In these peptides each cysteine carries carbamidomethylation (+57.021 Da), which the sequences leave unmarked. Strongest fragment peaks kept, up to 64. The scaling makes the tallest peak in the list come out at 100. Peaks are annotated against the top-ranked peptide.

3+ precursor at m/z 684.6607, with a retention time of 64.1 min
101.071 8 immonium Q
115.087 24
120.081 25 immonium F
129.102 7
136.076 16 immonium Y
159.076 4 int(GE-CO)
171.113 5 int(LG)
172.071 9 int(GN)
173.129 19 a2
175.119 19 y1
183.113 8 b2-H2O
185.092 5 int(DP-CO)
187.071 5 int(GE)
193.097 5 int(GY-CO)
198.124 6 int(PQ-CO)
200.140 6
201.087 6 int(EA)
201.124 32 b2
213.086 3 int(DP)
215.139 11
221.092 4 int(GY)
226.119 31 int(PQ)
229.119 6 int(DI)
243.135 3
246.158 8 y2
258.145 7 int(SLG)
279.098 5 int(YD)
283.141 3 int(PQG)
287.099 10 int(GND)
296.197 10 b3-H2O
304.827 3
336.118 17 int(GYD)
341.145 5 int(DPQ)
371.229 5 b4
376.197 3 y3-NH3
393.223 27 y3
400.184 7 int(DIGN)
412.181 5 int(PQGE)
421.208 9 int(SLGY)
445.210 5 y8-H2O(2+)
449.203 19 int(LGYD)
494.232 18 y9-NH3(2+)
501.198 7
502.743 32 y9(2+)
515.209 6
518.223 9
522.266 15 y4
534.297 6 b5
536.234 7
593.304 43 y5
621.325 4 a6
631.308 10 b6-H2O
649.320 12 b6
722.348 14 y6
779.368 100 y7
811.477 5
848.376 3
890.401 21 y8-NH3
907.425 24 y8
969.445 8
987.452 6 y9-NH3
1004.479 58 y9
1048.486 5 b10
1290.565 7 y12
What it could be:
1. ISLGYDIGNDPQGEAEFAR (99%)
PTMs: none
Error: +0.3 ppm
Explained intensity: 88%
Bond coverage: 14 of 18
Source protein: Alpha-actinin-1 (ACTN1, P12814)
Residues: 776-794
Protein's organism: Homo sapiens
Measured neutral mass: 2050.960 Da
Order taken from the database: I1-S2, L3-G4, G8-D10

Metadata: Sample species: Homo sapiens. Conditions of this sample: material: liver tissue; method: LC-MS/MS, Q Exactive HF. Fragmentation method: HCD.